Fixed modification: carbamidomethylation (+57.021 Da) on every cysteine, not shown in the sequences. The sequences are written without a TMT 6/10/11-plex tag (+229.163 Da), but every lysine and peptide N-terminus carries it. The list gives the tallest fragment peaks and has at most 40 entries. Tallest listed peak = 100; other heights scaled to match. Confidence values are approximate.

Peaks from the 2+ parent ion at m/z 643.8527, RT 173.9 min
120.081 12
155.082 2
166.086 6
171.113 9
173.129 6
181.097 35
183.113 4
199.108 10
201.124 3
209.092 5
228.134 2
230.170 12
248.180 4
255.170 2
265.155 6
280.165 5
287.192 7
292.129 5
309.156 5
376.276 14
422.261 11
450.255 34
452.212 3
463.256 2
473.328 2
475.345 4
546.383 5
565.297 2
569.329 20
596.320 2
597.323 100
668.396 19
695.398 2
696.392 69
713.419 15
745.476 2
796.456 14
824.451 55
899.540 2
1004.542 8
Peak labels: {"120.081": "immonium F", "166.086": "y1", "171.113": "int. PT-CO", "173.129": "int. TV-CO", "181.097": "int. PT-H2O", "183.113": "int. TV-H2O", "199.108": "int. PT", "201.124": "int. TV", "228.134": "int. VQ", "230.170": "cleaved tag", "265.155": "y2", "287.192": "b1", "422.261": "a2", "450.255": "b2", "463.256": "y4", "569.329": "a3", "597.323": "b3", "668.396": "a4", "696.392": "b4", "796.456": "a5", "824.451": "b5", "1004.542": "b7-H2O"}
Assignment: GYFVQPTVF
Confidence: very high
Other contenders: none in contention
Modifications: only the fixed ones
Elemental formula: C61[13C]4H92N11[15N]O15
Bond coverage: 7 of 8
Observed mass: 1285.691 Da
Order taken from the database: P6-T7

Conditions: The sample was taken from Homo sapiens. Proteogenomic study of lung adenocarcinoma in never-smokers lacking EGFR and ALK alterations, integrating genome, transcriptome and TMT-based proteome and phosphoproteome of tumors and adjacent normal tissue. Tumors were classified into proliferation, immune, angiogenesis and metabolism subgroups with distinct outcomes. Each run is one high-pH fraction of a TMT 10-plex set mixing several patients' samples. Conditions of this sample: material: lung tissue; clinical group: never-smoker lung adenocarcinoma without EGFR or ALK alteration; extract: tryptic peptides, high-pH reversed-phase fraction, global proteome; fraction: 8. Enzymatic digestion was performed using trypsin. Instrument: Q Exactive, HCD.